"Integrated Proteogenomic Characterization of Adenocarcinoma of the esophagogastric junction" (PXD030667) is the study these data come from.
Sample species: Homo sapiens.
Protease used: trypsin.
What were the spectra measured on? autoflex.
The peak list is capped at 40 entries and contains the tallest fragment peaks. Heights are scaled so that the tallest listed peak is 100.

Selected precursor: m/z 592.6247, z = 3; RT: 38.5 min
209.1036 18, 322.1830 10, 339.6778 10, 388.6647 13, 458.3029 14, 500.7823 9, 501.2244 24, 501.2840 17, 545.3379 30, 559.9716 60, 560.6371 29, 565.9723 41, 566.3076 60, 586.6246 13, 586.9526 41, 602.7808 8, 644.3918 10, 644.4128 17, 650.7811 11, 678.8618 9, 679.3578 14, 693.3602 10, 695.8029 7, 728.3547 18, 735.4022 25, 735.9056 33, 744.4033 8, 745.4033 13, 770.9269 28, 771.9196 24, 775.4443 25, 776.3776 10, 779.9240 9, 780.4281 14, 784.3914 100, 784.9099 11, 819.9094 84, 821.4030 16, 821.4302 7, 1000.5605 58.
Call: HAIMRS[Phospho]PQMVSAIVR (prob. 99%)
Error: -12.0 ppm
Cleavages seen: 8 of 14
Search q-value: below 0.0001
Protein: Catenin beta-1 (CTNNB1, P35222)
Location: 186-200
Precursor neutral mass: 1774.852 Da
Order not shown by the fragments: M4-S6, P7-Q8, A12-R15
Explained peaks: 209.1036 (b2); 322.1830 (b3); 339.6778 (b6-H3PO4²⁺); 388.6647 (b6²⁺); 458.3029 (y4); 500.7823 (y9²⁺); 501.2244 (b8²⁺); 545.3379 (y5); 559.9716 (precursor-H3PO4³⁺); 586.6246 (precursor-H2O³⁺); 586.9526 (precursor-NH3³⁺); 644.4128 (y6); 650.7811 (b11-H2O²⁺); 678.8618 (y12-H3PO4²⁺); 679.3578 (y12-H3PO4²⁺ iso1); 735.4022 (y13-H3PO4²⁺); 735.9056 (y13-H3PO4²⁺ iso1); 770.9269 (y14-H3PO4²⁺); 775.4443 (y7); 784.3914 (y13²⁺); 819.9094 (y14²⁺); 1000.5605 (y9)